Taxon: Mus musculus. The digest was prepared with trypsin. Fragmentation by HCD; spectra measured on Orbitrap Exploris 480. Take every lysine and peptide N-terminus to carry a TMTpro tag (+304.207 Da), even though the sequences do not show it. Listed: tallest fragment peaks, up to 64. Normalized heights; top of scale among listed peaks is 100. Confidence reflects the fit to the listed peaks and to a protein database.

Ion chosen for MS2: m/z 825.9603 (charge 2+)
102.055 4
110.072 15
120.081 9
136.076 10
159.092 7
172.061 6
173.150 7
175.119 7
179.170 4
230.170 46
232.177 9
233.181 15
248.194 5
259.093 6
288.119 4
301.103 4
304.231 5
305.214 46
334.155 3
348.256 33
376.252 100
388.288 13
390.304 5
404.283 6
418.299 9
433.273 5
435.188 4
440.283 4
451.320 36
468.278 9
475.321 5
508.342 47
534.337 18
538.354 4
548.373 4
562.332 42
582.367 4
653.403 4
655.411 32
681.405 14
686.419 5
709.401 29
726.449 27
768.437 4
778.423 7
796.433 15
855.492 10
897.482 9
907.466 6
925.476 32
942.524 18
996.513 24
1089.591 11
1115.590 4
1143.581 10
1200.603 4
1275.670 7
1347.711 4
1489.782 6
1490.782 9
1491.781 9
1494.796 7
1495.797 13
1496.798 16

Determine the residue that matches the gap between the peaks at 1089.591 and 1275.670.
The residue matching the gap of 186.079 is tryptophan (W), residue mass 186.079.

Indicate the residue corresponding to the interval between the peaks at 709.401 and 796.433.
Spacing 87.032 -> serine (S), residue mass 87.032.

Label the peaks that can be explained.
imm E at 102.055, imm F at 120.081, imm W at 159.092, internal-SEA at 288.119, intact tag at 305.214, internal-WF at 334.155, a1 at 348.256, b1 at 376.252, internal-FSEA at 435.188, y1 at 451.320, y2 at 508.342, a2 at 534.337, b2 at 562.332, y3 at 655.411, a3 at 681.405, b3 at 709.401, y4 at 726.449, a4 at 768.437, b4-H2O at 778.423, b4 at 796.433, y5 at 855.492, a5 at 897.482, b5-H2O at 907.466, b5 at 925.476, y6 at 942.524, b6 at 996.513, y7 at 1089.591, a7 at 1115.590, b7 at 1143.581, b8 at 1200.603, y8 at 1275.670

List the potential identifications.
AWFSEAFGK (0.99)

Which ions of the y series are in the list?
y1, y2, y3, y4, y5, y6, y7 and y8.

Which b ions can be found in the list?
b1, b2, b3, b4, b5, b6, b7 and b8.

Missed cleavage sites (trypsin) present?
No site was missed.